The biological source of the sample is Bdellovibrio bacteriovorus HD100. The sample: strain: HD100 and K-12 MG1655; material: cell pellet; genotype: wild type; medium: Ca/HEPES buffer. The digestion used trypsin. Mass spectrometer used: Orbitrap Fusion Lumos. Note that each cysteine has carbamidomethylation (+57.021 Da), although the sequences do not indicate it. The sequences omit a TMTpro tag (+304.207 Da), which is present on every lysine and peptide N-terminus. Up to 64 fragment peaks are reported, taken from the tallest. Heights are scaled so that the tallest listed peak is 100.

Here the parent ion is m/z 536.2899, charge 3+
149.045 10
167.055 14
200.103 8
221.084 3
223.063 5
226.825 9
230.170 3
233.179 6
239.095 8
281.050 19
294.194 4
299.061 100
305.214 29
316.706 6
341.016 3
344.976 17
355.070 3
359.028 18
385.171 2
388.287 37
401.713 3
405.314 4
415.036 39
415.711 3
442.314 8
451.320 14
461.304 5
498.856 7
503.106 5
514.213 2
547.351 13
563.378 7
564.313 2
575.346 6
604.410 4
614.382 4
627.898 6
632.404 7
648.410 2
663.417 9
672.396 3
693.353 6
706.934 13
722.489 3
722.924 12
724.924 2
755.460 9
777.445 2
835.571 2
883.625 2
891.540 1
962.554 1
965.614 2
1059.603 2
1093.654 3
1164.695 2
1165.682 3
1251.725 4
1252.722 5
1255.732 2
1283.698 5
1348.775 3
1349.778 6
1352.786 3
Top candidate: MQEHYYK, probability 90%
Modified residues: only the fixed ones
Calculated monoisotopic mass: 1605.8470 Da
Explained intensity: 11%
Backbone bonds with an ion: 5 of 6
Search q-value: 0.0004
Fragment assignments:
  305.21 intact tag
  415.71 b4++
  451.32 y1
  564.31 b2
  614.38 y2
  693.35 b3
  777.45 y3